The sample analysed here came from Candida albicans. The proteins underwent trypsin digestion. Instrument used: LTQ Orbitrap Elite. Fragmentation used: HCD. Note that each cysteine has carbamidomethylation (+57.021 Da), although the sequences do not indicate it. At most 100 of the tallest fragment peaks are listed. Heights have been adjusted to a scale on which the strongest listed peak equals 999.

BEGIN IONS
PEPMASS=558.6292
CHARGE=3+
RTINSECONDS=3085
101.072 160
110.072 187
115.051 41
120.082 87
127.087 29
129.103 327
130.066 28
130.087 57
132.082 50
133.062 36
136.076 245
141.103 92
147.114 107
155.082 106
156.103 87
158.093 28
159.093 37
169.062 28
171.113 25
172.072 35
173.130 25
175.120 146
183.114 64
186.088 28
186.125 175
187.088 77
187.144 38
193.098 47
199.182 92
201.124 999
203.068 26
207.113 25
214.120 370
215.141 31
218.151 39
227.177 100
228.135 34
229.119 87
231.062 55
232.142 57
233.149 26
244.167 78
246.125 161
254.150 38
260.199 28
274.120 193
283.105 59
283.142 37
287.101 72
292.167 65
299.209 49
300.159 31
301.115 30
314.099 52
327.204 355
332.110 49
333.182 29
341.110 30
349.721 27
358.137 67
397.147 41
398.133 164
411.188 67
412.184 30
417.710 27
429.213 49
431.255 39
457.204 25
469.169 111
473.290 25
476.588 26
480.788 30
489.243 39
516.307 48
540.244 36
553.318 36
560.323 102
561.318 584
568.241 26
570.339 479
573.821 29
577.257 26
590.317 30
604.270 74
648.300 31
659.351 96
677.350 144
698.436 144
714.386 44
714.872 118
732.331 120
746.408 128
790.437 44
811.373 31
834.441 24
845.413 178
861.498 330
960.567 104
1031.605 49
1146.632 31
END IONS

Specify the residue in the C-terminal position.
R = arginine.

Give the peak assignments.
y1 +R at 175.120 | y4 +NAI at 473.290 | y5 +P at 570.339 | y6 +K at 698.436 | y6(2+) at 349.721 | y7 +Y at 861.498 | y7(2+) at 431.255 | y8 +V at 960.567 | y8(2+) at 480.788 | y9 +A at 1031.605 | y9(2+) at 516.307 | y10 +D at 1146.632 | y10(2+) at 573.821 | y12(2+) +GN at 659.351 | b2 +DI at 229.119 | y1-17 at 158.093 | y5-17 at 553.318 | y13-17(2+) at 714.872 | a2 at 201.124 | int(PNA) at 283.142 | int(GND) at 287.101 | int(NDA) at 301.115 | int(GNDA) at 358.137 | imm Q at 101.072 | imm Y at 136.076

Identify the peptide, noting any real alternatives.
1. DIQGNDAVYKPNAIR	99%

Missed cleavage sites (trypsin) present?
No, none.

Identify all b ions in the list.
b2.